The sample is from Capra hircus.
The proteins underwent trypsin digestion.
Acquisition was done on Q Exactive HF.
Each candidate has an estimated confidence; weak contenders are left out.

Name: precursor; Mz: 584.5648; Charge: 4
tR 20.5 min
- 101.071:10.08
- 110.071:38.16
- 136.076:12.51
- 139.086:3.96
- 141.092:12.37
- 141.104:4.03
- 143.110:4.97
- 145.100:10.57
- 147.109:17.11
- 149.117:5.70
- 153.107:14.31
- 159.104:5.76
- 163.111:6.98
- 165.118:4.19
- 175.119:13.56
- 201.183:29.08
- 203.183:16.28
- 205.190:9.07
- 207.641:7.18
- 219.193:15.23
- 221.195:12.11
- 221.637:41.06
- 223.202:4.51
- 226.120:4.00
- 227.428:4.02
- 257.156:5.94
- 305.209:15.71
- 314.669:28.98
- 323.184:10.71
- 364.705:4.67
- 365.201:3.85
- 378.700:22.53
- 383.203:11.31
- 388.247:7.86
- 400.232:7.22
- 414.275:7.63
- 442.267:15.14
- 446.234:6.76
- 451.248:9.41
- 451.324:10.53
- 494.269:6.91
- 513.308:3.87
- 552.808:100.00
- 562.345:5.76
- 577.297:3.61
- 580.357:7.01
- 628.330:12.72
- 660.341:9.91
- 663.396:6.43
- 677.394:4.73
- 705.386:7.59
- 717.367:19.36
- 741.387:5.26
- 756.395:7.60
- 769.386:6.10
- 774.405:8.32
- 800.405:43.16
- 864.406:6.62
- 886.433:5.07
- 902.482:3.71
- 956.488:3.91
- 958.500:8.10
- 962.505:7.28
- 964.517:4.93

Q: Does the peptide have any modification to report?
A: Yes, the peptide has an iTRAQ 8-plex tag on the N-terminus, an iTRAQ 8-plex tag on K6, oxidation on M9 and an iTRAQ 8-plex tag on K11.

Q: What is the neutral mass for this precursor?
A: With 1.00728 as the proton mass, (m/z − 1.00728) × 4 = 2334.230 Da.

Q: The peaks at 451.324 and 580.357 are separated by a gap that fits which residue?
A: The gap is 129.033, which matches glutamate (E), residue mass 129.043.

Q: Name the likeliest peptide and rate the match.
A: (+304.21)-HADQYK(+304.21)EQM(+15.99)EK(+304.21) (secure)

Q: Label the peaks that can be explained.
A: [(451.324, "y1 +K(+304.21)"), (580.357, "y2 +E"), (442.267, "b1 +(+304.21)-H"), (221.637, "b1²⁺"), (513.308, "b2 +A"), (257.156, "b2²⁺"), (628.330, "b3 +D"), (314.669, "b3²⁺"), (756.395, "b4 +Q"), (378.700, "b4²⁺"), (451.248, "b6³⁺ +YK(+304.21)"), (494.269, "b7³⁺ +E"), (562.345, "y2-H2O"), (663.396, "y3-CH4SO"), (414.275, "a1"), (101.071, "Imm-Q"), (110.071, "Imm-H"), (136.076, "Imm-Y"), (305.209, "whole tag")]

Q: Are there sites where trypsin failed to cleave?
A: Missed cleavage count: 1; located after K6.

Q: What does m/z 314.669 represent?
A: Ion: b3²⁺. m/z: 314.669. Corresponds to the first 3 residues (HAD), charge 2+.

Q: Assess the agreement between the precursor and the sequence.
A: The mass error is -4.5 ppm, as the calculated m/z is 584.5674.

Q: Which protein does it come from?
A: Myosin-10 (MYH10, A0A452F6C9), residues 1863 to 1873 (shared; other genes: 3).